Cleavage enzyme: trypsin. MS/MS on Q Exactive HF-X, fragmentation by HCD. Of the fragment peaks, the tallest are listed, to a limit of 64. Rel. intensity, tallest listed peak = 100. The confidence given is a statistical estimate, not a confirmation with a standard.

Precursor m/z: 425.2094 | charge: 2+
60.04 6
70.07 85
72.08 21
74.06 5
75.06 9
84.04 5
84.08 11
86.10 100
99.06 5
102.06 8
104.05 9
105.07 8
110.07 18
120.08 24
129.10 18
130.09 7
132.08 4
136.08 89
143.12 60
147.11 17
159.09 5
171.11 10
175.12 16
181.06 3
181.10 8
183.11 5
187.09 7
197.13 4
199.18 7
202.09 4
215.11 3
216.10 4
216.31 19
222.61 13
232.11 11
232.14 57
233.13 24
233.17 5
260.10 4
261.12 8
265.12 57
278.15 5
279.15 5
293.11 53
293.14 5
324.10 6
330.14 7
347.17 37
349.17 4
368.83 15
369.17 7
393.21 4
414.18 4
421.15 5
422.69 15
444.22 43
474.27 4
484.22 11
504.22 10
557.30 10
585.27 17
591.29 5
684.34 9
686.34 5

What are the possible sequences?
YELPN[Deamidated]GR (confidence 0.99)

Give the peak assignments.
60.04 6 unknown
70.07 85 immonium P
72.08 21 unknown
74.06 5 unknown
75.06 9 unknown
84.04 5 immonium E-H2O
84.08 11 unknown
86.10 100 immonium L/I
99.06 5 unknown
102.06 8 immonium E
104.05 9 unknown
105.07 8 unknown
110.07 18 unknown
120.08 24 unknown
129.10 18 unknown
130.09 7 unknown
132.08 4 unknown
136.08 89 immonium Y
143.12 60 unknown
147.11 17 unknown
159.09 5 unknown
171.11 10 unknown
175.12 16 y1
181.06 3 unknown
181.10 8 unknown
183.11 5 unknown
187.09 7 unknown
197.13 4 unknown
199.18 7 unknown
202.09 4 unknown
215.11 3 y2-NH3
216.10 4 unknown
216.31 19 unknown
222.61 13 y4++
232.11 11 unknown
232.14 57 y2
233.13 24 unknown
233.17 5 unknown
260.10 4 unknown
261.12 8 unknown
265.12 57 a2
278.15 5 unknown
279.15 5 y5++
293.11 53 b2
293.14 5 unknown
324.10 6 unknown
330.14 7 y3-NH3
347.17 37 y3
349.17 4 unknown
368.83 15 unknown
369.17 7 unknown
393.21 4 unknown
414.18 4 unknown
421.15 5 unknown
422.69 15 unknown
444.22 43 y4
474.27 4 unknown
484.22 11 unknown
504.22 10 unknown
557.30 10 y5
585.27 17 unknown
591.29 5 unknown
684.34 9 unknown
686.34 5 y6

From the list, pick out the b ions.
b2.

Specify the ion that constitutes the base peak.
Assignment for m/z 86.10: immonium L/I, i.e. the immonium ion of leucine or isoleucine.

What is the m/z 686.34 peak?
mz=686.34; ion=y6; description=the last 6 residues (ELPNGR), charge 1+